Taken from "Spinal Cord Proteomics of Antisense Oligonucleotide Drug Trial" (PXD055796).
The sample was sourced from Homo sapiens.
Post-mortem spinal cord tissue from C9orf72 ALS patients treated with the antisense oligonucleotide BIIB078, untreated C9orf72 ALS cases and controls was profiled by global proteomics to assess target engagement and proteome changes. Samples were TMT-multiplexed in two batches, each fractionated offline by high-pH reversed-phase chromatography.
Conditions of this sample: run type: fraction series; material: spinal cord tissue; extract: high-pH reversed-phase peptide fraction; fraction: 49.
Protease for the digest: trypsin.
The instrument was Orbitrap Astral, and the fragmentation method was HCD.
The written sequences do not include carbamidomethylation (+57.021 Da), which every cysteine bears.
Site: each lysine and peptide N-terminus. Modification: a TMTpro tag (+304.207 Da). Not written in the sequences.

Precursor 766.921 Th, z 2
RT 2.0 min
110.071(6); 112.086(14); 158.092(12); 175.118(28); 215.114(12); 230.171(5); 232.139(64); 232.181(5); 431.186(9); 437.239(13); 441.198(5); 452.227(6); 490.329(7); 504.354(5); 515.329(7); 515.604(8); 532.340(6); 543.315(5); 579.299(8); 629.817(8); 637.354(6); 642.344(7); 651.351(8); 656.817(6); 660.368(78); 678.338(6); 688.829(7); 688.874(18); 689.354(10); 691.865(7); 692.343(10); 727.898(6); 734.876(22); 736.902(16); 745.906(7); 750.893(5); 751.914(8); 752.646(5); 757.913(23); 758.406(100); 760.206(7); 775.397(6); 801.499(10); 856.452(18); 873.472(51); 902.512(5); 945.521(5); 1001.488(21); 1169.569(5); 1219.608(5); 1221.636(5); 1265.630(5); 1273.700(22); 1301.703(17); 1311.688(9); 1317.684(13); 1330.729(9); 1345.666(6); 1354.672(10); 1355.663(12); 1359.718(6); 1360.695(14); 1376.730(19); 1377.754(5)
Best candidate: ARPEDVISEGR, probability 99%
Modified residues: only the fixed ones | Chemical formula: C58[13C]7H110N18[15N]2O22 | Monoisotopic mass: 1531.8279 Da | Matched intensity: 61% | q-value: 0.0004 | Organism: Homo sapiens | Stretches of unproven order: P3-E4, V6-I7, S8-E9
Peak assignments:
Imm-R-NH3: 112.09
y1-NH3: 158.09
y1: 175.12
y2-NH3: 215.11
y2: 232.14
y4-NH3: 431.19
b5 2+: 437.24
int. PEDV: 441.20
a2: 504.35
b2-NH3: 515.33
b7 2+: 543.32
y10 2+: 579.30
b9-H2O 2+: 642.34
b9 2+: 651.35
y6: 660.37
p-H2O 2+: 757.91
p-NH3 2+: 758.41
y7: 775.40
b5-NH3: 856.45
b5: 873.47
y9: 1001.49
a9: 1273.70
b9: 1301.70